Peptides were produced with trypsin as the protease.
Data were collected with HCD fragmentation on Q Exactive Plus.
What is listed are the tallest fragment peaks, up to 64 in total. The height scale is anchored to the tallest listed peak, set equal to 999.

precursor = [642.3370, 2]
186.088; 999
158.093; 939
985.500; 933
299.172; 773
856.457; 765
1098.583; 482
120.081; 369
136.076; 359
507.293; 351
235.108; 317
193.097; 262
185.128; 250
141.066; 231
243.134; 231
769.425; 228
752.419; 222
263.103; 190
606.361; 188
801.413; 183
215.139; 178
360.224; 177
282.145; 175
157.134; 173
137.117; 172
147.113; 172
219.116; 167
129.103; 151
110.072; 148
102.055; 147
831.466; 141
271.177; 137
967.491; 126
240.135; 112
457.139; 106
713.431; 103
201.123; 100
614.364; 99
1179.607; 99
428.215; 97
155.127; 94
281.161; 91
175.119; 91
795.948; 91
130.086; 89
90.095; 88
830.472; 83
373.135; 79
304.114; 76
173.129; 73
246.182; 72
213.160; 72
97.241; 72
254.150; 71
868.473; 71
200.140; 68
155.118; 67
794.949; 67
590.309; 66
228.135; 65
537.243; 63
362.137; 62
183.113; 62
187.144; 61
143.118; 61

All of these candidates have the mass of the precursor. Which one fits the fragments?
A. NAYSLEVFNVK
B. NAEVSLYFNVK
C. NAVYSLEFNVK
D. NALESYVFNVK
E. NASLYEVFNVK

It's D: NALESYVFNVK. Matched b and y fragment ions: 7 for A, 6 for B, 6 for C, 12 for D and 7 for E.

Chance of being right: 99%
Interpreted peaks:
imm E 102.055
imm F 120.081
y1-H2O 129.103
y1-NH3 130.086
imm Y 136.076
y1 147.113
int. AL-CO 157.134
a2 158.093
int. AL 185.128
b2 186.088
int. LE-CO 215.139
int. LE 243.134
y2 246.182
a3 271.177
b3-H2O 281.161
b3-NH3 282.145
b3 299.172
y3 360.224
b4 428.215
y4 507.293
y5 606.361
y6 769.425
y7 856.457
y8-H2O 967.491
y8 985.500
y9 1098.583